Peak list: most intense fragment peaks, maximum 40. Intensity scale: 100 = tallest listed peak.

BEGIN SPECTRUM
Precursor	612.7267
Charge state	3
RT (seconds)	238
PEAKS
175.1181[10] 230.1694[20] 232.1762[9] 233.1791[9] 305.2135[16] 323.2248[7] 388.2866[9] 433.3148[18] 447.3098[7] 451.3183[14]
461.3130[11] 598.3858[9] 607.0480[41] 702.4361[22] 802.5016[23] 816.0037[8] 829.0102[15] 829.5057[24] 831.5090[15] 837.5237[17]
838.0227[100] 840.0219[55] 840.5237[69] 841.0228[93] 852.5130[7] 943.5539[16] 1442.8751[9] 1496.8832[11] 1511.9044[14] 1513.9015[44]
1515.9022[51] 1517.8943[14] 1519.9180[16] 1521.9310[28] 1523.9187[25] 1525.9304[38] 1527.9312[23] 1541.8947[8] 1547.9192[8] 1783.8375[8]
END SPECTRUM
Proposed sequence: (tmtpro)-RK(tmtpro)PFTFK(tmtpro) - probable
Mods: a TMTpro tag on the N-terminus, a TMTpro tag on K2 and a TMTpro tag on K7 | Molecular formula: C69[13C]21H145N15[15N]6O18 | Calculated monoisotopic mass: 1835.1603 Da | Precursor error: -1.1 ppm | Share of listed intensity explained: 14% | Bonds covered: 4 of 6 | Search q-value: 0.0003 | Protein match: Protein-arginine deiminase type-2 (PADI2, Q9Y2J8) | Residues: 653-659 | Organism: Homo sapiens | Observed mass: 1835.158 Da | Residues the ladder does not order: P3-T5
Assigned peaks:
607.0480: p-NH3+++
433.3148: a1
943.5539: y5
305.2135: cleaved tag
451.3183: y1
461.3130: b1
598.3858: y2
447.3098: b2++

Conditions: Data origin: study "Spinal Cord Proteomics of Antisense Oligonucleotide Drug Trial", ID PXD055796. Sample species: Homo sapiens. The digest was prepared with trypsin. MS/MS on Orbitrap Astral, fragmentation by HCD.